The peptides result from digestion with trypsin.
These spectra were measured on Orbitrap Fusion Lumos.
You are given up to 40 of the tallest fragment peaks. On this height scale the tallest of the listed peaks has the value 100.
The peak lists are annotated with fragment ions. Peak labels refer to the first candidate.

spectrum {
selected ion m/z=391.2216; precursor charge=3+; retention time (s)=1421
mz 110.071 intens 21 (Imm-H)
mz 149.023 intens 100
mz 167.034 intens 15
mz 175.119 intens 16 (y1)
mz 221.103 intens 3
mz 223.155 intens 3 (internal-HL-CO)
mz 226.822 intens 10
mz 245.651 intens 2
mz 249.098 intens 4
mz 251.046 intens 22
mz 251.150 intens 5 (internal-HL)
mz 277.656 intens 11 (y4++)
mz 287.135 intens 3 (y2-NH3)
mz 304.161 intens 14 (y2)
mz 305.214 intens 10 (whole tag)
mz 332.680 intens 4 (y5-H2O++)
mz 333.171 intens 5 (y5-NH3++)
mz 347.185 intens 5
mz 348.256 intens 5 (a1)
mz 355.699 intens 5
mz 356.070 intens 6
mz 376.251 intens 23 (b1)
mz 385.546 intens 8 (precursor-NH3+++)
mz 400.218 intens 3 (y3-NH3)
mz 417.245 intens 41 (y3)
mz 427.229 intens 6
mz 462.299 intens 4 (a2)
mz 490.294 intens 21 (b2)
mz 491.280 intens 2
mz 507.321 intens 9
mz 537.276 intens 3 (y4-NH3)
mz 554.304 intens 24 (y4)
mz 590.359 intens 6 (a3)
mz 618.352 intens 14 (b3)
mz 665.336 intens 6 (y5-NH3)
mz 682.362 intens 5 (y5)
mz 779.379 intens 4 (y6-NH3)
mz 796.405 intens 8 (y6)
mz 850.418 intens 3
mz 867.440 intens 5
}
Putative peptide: [TMTpro]-ANQHLER
Confidence in the match: almost certain
PTMs: a TMTpro tag on the N-terminus
Calculated mass: 1170.6430 Da
Precursor mass error: -0.0 ppm
Precursor neutral mass: 1170.643 Da